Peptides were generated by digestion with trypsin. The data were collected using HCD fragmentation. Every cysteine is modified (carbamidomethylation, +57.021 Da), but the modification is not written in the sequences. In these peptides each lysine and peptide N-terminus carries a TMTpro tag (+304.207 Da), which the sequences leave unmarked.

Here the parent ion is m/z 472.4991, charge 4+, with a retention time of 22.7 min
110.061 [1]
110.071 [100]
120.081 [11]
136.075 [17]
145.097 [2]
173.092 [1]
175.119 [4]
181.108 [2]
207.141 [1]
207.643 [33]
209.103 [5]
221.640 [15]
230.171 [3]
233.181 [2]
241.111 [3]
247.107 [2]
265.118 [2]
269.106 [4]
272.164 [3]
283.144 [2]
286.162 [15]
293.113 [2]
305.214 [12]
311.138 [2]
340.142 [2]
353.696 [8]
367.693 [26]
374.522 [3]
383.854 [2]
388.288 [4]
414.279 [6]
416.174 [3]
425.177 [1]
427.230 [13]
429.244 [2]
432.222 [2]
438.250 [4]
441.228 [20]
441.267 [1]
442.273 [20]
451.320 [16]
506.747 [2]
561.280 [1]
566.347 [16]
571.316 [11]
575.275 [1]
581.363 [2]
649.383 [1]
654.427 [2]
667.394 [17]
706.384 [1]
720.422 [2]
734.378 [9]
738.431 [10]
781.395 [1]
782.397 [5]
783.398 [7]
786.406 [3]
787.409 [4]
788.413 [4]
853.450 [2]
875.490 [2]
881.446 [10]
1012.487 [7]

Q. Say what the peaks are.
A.
  451.320 y(1)
  566.347 y(2)
  667.394 y(3)
  738.431 y(4)
  875.490 y(5)
  438.250 y(5)++
  442.273 b(1)
  221.640 b(1)++
  571.316 b(2)
  286.162 b(2)++
  734.378 b(3)
  367.693 b(3)++
  881.446 b(4)
  441.228 b(4)++
  1012.487 b(5)
  506.747 b(5)++
  575.275 b(6)++
  383.854 b(6)+++
  649.383 y(3)-H2O
  720.422 y(4)-H2O
  429.244 y(5)-H2O++
  432.222 b(4)-H2O++
  414.279 a(1)
  706.384 a(3)
  853.450 a(4)
  145.097 internal AT-CO
  173.092 internal AT
  181.108 internal HA-CO
  209.103 internal HA
  241.111 internal MH-CO
  265.118 internal EY-CO
  269.106 internal MH
  283.144 internal YF-CO
  293.113 internal EY
  311.138 internal YF
  340.142 internal MHA
  416.174 internal FMH
  425.177 internal HATD
  110.071 imm H
  120.081 imm F
  136.075 imm Y
  305.214 intact tag

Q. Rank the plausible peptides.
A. HEYFMHATDK - very strong, 99%

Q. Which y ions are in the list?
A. y1, y2, y3, y4 and y5.

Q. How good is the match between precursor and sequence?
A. From the calculated m/z, 472.4983, an error of +1.6 ppm follows.

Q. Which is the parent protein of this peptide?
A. Dystroglycan 1 (DAG1, Q14118), residues 573 to 582.

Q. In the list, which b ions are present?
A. b1, b2, b3, b4, b5 and b6.